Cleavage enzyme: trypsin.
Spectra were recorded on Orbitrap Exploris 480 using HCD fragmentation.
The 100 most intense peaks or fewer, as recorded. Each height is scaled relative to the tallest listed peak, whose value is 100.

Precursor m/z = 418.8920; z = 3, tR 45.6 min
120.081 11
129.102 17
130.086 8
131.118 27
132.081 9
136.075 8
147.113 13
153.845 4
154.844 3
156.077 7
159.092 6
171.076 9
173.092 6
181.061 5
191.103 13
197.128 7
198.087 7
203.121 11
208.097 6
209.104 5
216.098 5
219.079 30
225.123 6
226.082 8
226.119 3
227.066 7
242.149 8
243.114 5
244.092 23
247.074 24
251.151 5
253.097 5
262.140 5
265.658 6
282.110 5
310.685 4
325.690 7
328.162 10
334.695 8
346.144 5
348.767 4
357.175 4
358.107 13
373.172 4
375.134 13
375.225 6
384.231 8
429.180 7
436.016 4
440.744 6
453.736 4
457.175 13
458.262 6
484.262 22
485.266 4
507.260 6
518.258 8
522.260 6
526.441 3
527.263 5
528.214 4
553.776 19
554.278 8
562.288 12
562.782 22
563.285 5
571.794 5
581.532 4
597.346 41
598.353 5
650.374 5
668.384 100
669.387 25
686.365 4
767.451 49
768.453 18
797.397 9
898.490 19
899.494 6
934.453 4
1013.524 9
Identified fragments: 191.10 (y2 +TA), 328.16 (y3 +H), 484.26 (y4 +R), 597.35 (y5 +I), 668.38 (y6 +A), 334.70 (y6^2), 767.45 (y7 +V), 384.23 (y7^2), 898.49 (y8 +M), 1013.52 (y9 +D), 507.26 (y9^2), 242.15 (b2 +IQ), 357.18 (b3 +D), 173.09 (y2-H2O), 650.37 (y6-H2O), 325.69 (y6-H2O^2), 375.23 (y7-H2O^2), 440.74 (y8-H2O^2), 562.29 (y10-H2O^2), 562.78 (y10-NH3^2), 225.12 (b2-NH3), 216.10 (int. QD-CO), 219.08 (int. DM-CO), 244.09 (int. QD), 247.07 (int. DM), 346.14 (int. DMV), 375.13 (int. QDM), 485.27 (y4 isotope), 563.29 (y10-NH3^2 isotope), 598.35 (y5 isotope), 669.39 (y6 isotope), 768.45 (y7 isotope), 899.49 (y8 isotope)
Match: IQDMVAIRHTA (prob. 99%)
Modifications: none
Calculated mass: 1253.6550 Da
Precursor error: -0.7 ppm
Matched intensity: 60%
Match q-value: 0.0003
Cleavage: one end was not made by the enzyme
Order not fixed by the main ion series: I1-Q2, T10-A11